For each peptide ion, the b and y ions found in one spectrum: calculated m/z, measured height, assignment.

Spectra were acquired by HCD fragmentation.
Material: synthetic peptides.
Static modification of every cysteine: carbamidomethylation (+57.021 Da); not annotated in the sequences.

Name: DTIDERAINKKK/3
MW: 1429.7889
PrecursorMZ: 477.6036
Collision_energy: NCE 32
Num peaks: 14
147.113 16 y1
217.082 29 b2
275.208 21 y2
330.166 1 b3
403.303 3 y3
429.288 6 y7^2
493.809 69 y8^2
517.346 5 y4
551.322 100 y9^2
607.864 96 y10^2
642.849 2 b11^2
658.388 8 y11^2
701.467 2 y6
801.374 3 b7

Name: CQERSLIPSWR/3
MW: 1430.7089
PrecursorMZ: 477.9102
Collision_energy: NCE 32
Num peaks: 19
175.119 30 y1
273.145 20 y4^2
287.624 3 b4^2
289.096 1 b2
331.140 10 b5^2
361.198 4 y2
387.682 5 b6^2
418.139 1 b3
448.230 18 y3
507.796 2 y8^2
545.283 100 y4
572.317 8 y9^2
574.240 2 b4
636.346 5 y10^2
658.367 6 y5
661.272 13 b5
774.356 34 b6
858.483 1 y7
887.440 6 b7

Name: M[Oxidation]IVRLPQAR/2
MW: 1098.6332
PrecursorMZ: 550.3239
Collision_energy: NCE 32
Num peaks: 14
175.119 100 y1
246.156 7 y2
261.127 24 b2
360.195 8 b3
420.264 7 y7^2
427.749 8 b7^2
471.267 50 y4
476.806 9 y8^2
516.296 7 b4
584.352 38 y5
629.380 9 b5
740.453 7 y6
854.492 14 b7
925.529 7 b8

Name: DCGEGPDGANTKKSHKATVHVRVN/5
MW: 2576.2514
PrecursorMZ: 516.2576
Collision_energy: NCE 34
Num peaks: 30
133.061 100 y1
276.065 43 b2
312.682 15 y5^2
333.086 9 b3
388.230 6 y3
412.741 2 y7^2
416.570 2 y11^3
448.259 10 y8^2
462.129 3 b4
487.299 18 y4
512.307 16 y9^2
519.150 7 b5
535.650 5 y14^3
573.664 19 y15^3
580.836 8 y10^2
597.343 7 y16^3
616.350 43 y17^3
624.352 33 y11^2
624.358 33 y5
654.692 62 y18^3
687.043 22 y19^3
688.399 12 y12^2
706.051 57 y20^3
723.426 6 y6
752.447 4 y13^2
802.971 3 y14^2
824.474 10 y7
859.992 3 y15^2
895.511 12 y8
1023.606 2 y9

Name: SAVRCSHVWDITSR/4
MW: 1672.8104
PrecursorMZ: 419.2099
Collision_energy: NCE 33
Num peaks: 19
159.076 11 b2
175.119 52 y1
182.103 4 y3^2
258.145 3 b3
262.151 39 y2
363.199 100 y3
399.687 49 b7^2
400.186 21 b10^3
449.222 27 b8^2
476.283 7 y4
507.262 2 y8^2
542.261 6 b9^2
574.277 3 b5
591.310 8 y5
599.775 61 b10^2
661.309 10 b6
777.389 9 y6
798.368 24 b7
897.436 7 b8

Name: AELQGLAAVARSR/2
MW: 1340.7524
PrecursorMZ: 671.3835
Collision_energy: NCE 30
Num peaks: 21
175.119 12 y1
201.087 21 b2
262.151 5 y2
314.171 8 b3
418.252 2 y3
422.262 1 y8^2
442.230 2 b4
450.772 6 y9^2
489.289 2 y4
499.251 5 b5
514.802 15 y10^2
571.344 100 y11^2
588.358 4 y5
612.335 2 b6
635.865 6 y12^2
659.395 8 y6
730.432 15 y7
843.516 5 y8
900.537 16 y9
1028.596 5 y10
1167.648 6 b12